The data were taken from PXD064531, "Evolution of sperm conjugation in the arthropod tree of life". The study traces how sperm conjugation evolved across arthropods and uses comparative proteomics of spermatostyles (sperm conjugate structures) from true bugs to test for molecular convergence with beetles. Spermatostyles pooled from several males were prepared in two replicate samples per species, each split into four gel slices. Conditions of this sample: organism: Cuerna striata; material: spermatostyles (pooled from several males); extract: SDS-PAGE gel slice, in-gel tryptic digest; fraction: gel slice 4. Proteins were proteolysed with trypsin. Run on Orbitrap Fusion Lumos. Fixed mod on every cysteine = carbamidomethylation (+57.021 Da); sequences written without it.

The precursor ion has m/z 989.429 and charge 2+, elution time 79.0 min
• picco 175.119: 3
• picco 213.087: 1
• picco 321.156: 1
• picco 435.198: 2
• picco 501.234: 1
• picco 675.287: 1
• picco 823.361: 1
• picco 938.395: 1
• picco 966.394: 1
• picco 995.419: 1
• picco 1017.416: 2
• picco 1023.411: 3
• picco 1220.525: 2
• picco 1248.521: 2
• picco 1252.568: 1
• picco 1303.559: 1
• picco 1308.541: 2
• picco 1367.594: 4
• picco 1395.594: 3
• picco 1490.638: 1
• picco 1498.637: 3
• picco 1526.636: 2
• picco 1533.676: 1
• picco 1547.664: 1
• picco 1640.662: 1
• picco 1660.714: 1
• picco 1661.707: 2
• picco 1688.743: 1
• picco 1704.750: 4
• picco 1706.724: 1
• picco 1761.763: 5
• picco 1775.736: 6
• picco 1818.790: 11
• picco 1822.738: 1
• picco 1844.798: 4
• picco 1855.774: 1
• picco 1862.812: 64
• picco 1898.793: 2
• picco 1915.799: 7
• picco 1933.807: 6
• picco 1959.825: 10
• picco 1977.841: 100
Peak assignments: no assignments
Assignment: no confident match
Neutral mass: 1976.843 Da